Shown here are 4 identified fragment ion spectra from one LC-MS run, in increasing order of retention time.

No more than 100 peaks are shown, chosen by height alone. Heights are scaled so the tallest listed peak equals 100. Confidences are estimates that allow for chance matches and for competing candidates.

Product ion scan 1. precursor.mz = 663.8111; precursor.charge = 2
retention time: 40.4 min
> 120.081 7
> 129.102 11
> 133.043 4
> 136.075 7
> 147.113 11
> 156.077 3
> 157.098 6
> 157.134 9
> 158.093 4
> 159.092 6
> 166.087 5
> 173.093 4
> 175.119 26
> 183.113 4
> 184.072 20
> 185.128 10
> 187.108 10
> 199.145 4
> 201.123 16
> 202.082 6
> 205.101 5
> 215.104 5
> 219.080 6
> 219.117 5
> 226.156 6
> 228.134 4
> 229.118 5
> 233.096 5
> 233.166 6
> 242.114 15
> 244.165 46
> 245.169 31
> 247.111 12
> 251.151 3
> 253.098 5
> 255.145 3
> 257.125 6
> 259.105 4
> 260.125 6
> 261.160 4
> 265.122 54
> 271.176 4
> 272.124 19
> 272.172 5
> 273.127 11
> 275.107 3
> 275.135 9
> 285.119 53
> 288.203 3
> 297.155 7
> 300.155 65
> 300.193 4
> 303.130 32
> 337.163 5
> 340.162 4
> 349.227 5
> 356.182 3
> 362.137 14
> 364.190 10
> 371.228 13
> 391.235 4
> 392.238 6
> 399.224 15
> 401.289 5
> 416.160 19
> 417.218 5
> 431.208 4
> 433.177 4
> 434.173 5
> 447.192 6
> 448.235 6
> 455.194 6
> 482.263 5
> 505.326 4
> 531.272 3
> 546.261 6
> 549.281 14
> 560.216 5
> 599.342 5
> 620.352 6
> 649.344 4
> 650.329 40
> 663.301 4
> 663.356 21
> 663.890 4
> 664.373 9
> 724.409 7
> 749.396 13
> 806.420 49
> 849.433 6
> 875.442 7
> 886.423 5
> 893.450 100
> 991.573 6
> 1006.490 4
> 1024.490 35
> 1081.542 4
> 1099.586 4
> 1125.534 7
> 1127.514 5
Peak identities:
129.10,int GV-CO
133.04,immonium C(cam)
157.10,int GV
158.09,y1-NH3
173.09,int AT
175.12,y1
183.11,int VT-H2O
184.07,b2-H2O
201.12,int VT
202.08,b2
205.10,int TM-CO
219.08,int MS
233.10,int TM
271.18,y2-NH3
275.14,a3
285.12,b3-H2O
288.20,y2
303.13,b3
416.16,b4-H2O
431.21,y3-NH3
434.17,b4
448.24,y3
531.27,y4-H2O
549.28,y4
560.22,b6-H2O
650.33,y5
749.40,y6
806.42,y7
875.44,y8-H2O
893.45,y8
1006.49,y9-H2O
1024.49,y9
1125.53,y10
Proposed sequence: [Carbamyl]-SATMSGVTTC[Carbamidomethyl]LR (0.99)
Precursor error: +0.7 ppm | Cleavages seen: 10 of 11

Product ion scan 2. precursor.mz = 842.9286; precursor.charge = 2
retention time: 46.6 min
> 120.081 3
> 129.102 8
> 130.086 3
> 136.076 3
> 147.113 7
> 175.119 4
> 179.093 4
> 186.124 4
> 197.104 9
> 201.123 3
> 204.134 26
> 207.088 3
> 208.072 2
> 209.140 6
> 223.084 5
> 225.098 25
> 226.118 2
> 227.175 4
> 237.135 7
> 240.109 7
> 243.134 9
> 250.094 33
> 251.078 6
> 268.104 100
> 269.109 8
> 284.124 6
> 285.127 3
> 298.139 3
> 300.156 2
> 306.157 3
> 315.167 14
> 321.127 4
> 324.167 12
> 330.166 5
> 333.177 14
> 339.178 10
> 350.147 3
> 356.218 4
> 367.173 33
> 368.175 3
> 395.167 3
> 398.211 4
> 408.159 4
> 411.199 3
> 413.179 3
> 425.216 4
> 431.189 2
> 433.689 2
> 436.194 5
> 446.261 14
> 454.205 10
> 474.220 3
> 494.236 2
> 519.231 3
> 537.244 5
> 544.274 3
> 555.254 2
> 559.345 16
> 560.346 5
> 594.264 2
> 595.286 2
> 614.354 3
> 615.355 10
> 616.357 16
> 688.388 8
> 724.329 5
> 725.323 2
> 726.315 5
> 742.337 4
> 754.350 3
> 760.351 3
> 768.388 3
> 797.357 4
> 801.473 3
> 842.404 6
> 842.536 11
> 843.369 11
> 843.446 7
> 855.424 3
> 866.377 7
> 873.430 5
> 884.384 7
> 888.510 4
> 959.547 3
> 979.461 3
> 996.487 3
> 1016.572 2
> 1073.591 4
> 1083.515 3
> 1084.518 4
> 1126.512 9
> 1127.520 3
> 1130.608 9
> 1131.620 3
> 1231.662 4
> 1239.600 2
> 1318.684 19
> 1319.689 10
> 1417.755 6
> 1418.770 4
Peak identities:
129.10,y1-H2O
130.09,y1-NH3
147.11,y1
186.12,y2-H2O
201.12,int SL
204.13,y2
209.14,int HV-CO
227.18,int LL
237.14,int HV
240.11,a2
243.13,int LE
250.09,b2-H2O
268.10,b2
269.11,b2 isotope
300.16,int LEG
306.16,int HVS-H2O
315.17,y3-H2O
324.17,int HVS
330.17,int SLE
333.18,y3
339.18,a3
356.22,int LEL
367.17,b3
368.18,b3 isotope
425.22,int HVST
433.69,b10-H2O^2
436.19,b4-H2O
446.26,y4
454.21,b4
537.24,b5-H2O
555.25,b5
559.35,y5
560.35,y5 isotope
594.26,b6-H2O
688.39,y6
726.32,b8
797.36,b9
801.47,y7
866.38,b10-H2O
884.38,b10
888.51,y8
959.55,y9
979.46,b11-H2O
1016.57,y10
1073.59,y11
1126.51,b12
1127.52,b12 isotope
1130.61,y12
1131.62,y12 isotope
1231.66,y13
1239.60,b13
1318.68,y14
1319.69,y14 isotope
1417.76,y15
1418.77,y15 isotope
Proposed sequence: [Carbamyl]-SHVSTGGGASLELLEGK (0.99)
Precursor error: -0.1 ppm | Cleavages seen: 15 of 16

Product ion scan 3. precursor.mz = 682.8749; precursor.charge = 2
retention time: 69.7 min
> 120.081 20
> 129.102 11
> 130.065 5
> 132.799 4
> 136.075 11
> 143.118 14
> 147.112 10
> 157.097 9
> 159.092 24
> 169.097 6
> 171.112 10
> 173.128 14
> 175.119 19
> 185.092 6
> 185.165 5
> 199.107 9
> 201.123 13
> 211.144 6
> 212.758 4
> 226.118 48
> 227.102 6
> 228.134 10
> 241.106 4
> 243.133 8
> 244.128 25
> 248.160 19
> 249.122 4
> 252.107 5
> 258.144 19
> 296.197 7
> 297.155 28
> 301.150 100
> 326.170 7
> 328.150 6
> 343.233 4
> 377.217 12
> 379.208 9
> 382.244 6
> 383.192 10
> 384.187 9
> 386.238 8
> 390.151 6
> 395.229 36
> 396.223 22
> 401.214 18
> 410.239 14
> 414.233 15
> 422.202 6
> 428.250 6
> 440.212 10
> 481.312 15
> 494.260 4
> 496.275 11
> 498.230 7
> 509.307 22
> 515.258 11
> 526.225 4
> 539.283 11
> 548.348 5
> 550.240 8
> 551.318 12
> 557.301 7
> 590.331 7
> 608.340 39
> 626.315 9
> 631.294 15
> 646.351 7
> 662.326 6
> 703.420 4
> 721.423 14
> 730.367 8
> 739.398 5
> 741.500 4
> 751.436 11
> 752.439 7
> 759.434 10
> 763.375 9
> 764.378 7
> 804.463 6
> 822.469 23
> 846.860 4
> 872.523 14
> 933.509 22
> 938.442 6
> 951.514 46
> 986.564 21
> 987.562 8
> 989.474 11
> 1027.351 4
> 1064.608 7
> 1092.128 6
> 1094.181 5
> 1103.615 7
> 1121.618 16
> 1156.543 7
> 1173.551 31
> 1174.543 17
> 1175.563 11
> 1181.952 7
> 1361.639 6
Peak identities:
120.08,immonium F
129.10,y1-H2O
143.12,int LG-CO
147.11,y1
157.10,int GV
171.11,int LG
226.12,b2-H2O
228.13,int LGG
243.13,int IE
244.13,b2
248.16,y2
249.12,int FT
301.15,b3
377.22,y3-H2O
386.24,a4
395.23,y3
396.22,b4-H2O
414.23,b4
551.32,y5
590.33,y6-H2O
608.34,y6
626.32,b6-H2O
703.42,y7-H2O
721.42,y7
739.40,b7-H2O
804.46,y8-H2O
822.47,y8
933.51,y9-H2O
951.51,y9
1103.62,y11-H2O
1121.62,y11
Proposed sequence: [Carbamyl]-SLGIETLGGVFTK (0.99)
Precursor error: +0.4 ppm | Cleavages seen: 10 of 12

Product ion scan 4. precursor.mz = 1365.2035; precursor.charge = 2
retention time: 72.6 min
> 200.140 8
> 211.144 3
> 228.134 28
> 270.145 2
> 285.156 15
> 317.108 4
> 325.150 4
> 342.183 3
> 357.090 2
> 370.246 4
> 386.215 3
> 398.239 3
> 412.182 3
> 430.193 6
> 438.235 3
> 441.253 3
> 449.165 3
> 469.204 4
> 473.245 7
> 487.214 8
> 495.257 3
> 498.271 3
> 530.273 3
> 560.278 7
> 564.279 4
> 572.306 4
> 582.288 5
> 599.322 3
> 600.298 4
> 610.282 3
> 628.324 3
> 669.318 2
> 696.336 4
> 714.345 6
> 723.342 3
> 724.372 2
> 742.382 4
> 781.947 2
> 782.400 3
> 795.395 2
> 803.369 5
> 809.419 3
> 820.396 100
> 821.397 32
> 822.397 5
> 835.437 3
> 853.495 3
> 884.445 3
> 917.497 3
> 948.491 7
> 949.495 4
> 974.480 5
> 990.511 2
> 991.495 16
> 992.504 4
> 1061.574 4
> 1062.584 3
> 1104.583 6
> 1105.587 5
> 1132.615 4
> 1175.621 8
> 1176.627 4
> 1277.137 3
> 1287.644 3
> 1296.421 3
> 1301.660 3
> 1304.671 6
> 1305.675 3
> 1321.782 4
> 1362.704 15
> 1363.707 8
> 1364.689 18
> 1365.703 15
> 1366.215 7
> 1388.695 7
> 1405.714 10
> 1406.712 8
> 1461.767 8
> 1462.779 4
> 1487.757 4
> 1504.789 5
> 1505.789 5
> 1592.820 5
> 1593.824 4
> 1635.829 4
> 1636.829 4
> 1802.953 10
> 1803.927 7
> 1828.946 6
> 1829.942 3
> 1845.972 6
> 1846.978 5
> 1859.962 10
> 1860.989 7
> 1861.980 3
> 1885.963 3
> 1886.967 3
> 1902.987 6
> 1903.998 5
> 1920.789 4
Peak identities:
200.14,a2
211.14,int PL
228.13,b2
285.16,b3
317.11,int GGSD
342.18,int PLM
370.25,a4
386.22,y4
398.24,b4
438.24,b5-NH3
441.25,int PLMV
473.25,y5
495.26,b6-NH3
560.28,y6
582.29,b7-NH3
599.32,b7
696.34,b8-H2O
714.35,b8
723.34,y7
803.37,y8-NH3
809.42,b9-H2O
820.40,y8
821.40,y8 isotope
822.40,y8 2nd isotope
884.45,b10
974.48,y9-NH3
991.50,y9
992.50,y9 isotope
1104.58,y10
1105.59,y10 isotope
1175.62,y11
1176.63,y11 isotope
1287.64,y12-NH3
1304.67,y12
1305.68,y12 isotope
1388.70,y13-NH3
1405.71,y13
1406.71,y13 isotope
1487.76,y14-NH3
1504.79,y14
1505.79,y14 isotope
1635.83,y15
1636.83,y15 isotope
1828.95,y17-NH3
1829.94,y17-NH3 isotope
1845.97,y17
1846.98,y17 isotope
1885.96,y18-NH3
1886.97,y18-NH3 isotope
1902.99,y18
1904.00,y18 isotope
Proposed sequence: NIGIGGSDLGPLMVTEALK[Carbamyl]PYSSGGPR (0.99)
Precursor error: +2.6 ppm | Cleavages seen: 19 of 26

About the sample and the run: Sample source (organism): Homo sapiens. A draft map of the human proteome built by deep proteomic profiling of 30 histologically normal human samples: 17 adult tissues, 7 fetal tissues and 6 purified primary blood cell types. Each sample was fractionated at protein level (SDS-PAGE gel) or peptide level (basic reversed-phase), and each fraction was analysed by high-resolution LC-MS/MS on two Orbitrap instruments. Conditions of this sample: clinical group: histologically normal; time: adult; material: monocytes; extract: basic reversed-phase peptide fractionation; method: basic reversed-phase fractionation, LTQ Orbitrap Elite; fraction: 04. The data were collected using HCD fragmentation.